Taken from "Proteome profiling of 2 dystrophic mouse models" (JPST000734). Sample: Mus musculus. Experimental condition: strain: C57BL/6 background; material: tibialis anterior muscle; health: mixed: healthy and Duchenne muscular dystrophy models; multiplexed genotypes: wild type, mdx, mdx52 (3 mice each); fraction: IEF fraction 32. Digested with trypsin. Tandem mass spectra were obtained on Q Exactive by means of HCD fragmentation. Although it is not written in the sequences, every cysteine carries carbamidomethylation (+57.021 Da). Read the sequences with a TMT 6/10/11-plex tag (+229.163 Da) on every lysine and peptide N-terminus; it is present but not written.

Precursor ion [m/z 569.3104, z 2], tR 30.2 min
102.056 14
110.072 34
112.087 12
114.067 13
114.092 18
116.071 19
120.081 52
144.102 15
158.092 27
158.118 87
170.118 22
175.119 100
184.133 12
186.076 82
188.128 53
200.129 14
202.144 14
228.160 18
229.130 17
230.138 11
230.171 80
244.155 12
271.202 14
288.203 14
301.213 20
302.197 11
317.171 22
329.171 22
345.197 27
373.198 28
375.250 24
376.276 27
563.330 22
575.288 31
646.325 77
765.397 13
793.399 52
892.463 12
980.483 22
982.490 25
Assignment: DTEAFVAR (0.99)
Elemental formula: C47[13C]4H81N12[15N]O16; Intensity explained: 45%; Protein match: Peroxisomal ATPase PEX1 (Pex1, Q5BL07); Position in protein: 776-783; Organism: Mus musculus; Order not fixed by the main ion series: T2-E3
Ions assigned:
102.056 14 immonium E
110.072 34 unassigned
112.087 12 immonium R-NH3
114.067 13 unassigned
114.092 18 unassigned
116.071 19 unassigned
120.081 52 immonium F
144.102 15 unassigned
158.092 27 y1-NH3
158.118 87 unassigned
170.118 22 unassigned
175.119 100 y1
184.133 12 unassigned
186.076 82 unassigned
188.128 53 unassigned
200.129 14 unassigned
202.144 14 unassigned
228.160 18 unassigned
229.130 17 y2-NH3
230.138 11 unassigned
230.171 80 intact tag
244.155 12 unassigned
271.202 14 unassigned
288.203 14 unassigned
301.213 20 unassigned
302.197 11 unassigned
317.171 22 unassigned
329.171 22 unassigned
345.197 27 b1
373.198 28 unassigned
375.250 24 unassigned
376.276 27 unassigned
563.330 22 y5
575.288 31 b3
646.325 77 b4
765.397 13 a5
793.399 52 b5
892.463 12 b6
980.483 22 unassigned
982.490 25 unassigned